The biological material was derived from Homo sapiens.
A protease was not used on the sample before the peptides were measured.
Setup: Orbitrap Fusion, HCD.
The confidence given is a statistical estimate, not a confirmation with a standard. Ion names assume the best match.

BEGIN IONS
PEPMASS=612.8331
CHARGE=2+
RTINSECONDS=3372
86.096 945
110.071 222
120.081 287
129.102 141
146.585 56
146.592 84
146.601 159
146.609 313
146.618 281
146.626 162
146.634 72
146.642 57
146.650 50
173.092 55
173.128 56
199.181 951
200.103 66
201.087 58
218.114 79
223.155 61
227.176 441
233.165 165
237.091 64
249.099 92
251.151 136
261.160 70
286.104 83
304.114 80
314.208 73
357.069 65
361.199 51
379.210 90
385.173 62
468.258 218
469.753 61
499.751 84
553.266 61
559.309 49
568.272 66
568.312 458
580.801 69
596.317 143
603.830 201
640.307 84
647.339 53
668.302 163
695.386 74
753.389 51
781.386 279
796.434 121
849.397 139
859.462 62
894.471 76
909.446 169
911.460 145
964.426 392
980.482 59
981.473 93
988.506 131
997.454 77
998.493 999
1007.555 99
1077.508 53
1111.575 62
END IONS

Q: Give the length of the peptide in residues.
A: 11 residues.

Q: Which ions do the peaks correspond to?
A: 218.11 -> y2 +QA, 468.26 -> y4 +HL, 596.32 -> y5 +Q, 695.39 -> y6 +V, 796.43 -> y7 +T, 911.46 -> y8 +D, 998.49 -> y9 +S, 499.75 -> y9 2+, 1111.58 -> y10 +L, 227.18 -> b2 +LL, 314.21 -> b3 +S, 894.47 -> b8, 1007.56 -> b9 +L, 568.31 -> b10 2+ +Q, 200.10 -> y2-H2O, 201.09 -> y2-NH3, 980.48 -> y9-H2O, 981.47 -> y9-NH3, 559.31 -> b10-H2O 2+, 199.18 -> a2, 603.83 -> parent-H2O 2+, 223.16 -> HL-CO internal, 251.15 -> HL internal, 286.10 -> SDT-H2O internal, 304.11 -> SDT internal, 379.21 -> QHL internal, 86.10 -> Imm-L/I, 110.07 -> Imm-H

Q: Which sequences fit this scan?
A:
#1 LLSDTVQHLQA (99%)
Another precursor seems to contribute: FLDSDELERT [z=2] - 261.16 -> b2, 647.34 -> y5, 849.40 -> y7, 964.43 -> y8, 1077.51 -> y9